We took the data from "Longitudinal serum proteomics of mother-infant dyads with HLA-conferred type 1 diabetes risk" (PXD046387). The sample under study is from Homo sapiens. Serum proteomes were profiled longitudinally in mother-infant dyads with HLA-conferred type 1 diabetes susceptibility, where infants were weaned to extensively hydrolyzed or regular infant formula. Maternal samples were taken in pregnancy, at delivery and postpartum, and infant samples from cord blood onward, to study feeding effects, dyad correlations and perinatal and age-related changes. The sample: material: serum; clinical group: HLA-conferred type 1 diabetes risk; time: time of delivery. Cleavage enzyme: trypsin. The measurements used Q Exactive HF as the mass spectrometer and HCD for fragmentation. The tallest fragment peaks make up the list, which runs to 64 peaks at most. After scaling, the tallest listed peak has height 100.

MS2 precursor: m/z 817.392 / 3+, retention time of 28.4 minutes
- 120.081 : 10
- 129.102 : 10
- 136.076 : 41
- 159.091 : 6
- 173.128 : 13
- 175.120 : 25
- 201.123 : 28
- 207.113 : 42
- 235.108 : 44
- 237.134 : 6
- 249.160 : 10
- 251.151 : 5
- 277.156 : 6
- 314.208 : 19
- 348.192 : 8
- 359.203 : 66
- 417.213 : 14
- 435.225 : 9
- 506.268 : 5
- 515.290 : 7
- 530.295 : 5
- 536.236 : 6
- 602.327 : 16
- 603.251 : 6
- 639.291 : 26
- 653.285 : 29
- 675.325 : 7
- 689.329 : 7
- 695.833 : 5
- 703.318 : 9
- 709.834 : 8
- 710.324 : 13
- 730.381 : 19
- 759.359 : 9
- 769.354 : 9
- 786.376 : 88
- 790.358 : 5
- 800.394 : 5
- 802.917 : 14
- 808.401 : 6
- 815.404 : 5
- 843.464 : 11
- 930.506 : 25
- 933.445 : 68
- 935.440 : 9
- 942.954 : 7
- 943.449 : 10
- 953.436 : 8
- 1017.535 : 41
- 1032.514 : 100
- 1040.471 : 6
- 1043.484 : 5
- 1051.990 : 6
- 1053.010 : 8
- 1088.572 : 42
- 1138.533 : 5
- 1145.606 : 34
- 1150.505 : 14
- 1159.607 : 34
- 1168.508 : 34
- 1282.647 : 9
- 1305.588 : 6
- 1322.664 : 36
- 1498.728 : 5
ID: AYISMHSYSQHIVFPYSYTR
Chance of being right: 99%
Alternatives: nothing close
Chemical formula: C114H160N28O31S; Monoisotopic mass: 2449.1525 Da; Intensity explained: 62%; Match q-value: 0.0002; Source protein: Carboxypeptidase B2 (CPB2, Q96IY4); Residues: 305-324; Taxon: Homo sapiens; Measured neutral mass: 2449.154 Da; Residues the ladder does not order: A1-Y2, Y16-T19
Marked peaks: 1032.514 is y8, 786.376 is y6, 933.445 is y7, 235.108 is b2, 207.113 is a2, 136.076 is imm. Y, 1145.606 is y9, 1168.508 is b10, 653.285 is b11(2+), 201.123 is internal IS, 175.120 is y1, 417.213 is b4-H2O, 1150.505 is b10-H2O, 173.128 is internal IS-CO, 249.160 is internal YI-CO, 120.081 is imm. F, 943.449 is y15(2+)+i, 1282.647 is y10, 703.318 is b6, 759.359 is b13(2+), 435.225 is b4, 769.354 is y6-NH3, 953.436 is b8, 348.192 is b3, 709.834 is b12(2+), 942.954 is y15(2+), 675.325 is a6, 689.329 is y5, 1051.990 is y17(2+), 1305.588 is b11, 1040.471 is b9, 277.156 is internal YI, 251.151 is internal HI, 1138.533 is b19(2+), 1043.484 is y17-NH3(2+), 790.358 is b7